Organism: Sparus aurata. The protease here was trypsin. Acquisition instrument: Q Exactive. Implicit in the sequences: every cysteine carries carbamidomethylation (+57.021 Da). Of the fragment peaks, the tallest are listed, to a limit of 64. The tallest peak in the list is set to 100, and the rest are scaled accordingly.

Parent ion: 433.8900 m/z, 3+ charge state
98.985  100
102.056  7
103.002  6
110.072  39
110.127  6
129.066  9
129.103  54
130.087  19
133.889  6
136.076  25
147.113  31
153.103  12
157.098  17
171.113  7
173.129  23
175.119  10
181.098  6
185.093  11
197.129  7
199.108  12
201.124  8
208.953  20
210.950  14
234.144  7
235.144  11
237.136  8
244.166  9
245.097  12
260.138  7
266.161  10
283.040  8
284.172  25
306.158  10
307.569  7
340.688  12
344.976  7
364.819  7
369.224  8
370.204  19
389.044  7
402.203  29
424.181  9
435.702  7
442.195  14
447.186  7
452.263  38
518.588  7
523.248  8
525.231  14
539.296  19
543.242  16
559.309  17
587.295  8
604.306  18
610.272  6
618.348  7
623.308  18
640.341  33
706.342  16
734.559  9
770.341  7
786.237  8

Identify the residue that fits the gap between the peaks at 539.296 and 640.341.
A difference of 101.045 is observed; it matches threonine (T), residue mass 101.048.

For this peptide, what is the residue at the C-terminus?
Residue: lysine (K).

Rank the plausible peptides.
TPSSSTVTSPAHK 99%

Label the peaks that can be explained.
129.103 y1-H2O | 110.072 imm H | 452.263 y4 | 640.341 y6 | 147.113 y1 | 284.172 y2 | 539.296 y5 | 130.087 y1-NH3 | 543.242 b6-H2O | 442.195 b5-H2O | 199.108 b2 | 266.161 y2-H2O | 306.158 internal PAH | 171.113 a2 | 181.098 b2-H2O

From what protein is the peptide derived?
Transmembrane protein 214 (TMEM214, A0A671U0S2), residues 95 to 107.

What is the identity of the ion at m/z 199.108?
m/z 199.108 is identified as b2, representing the first 2 residues (TP), charge 1+.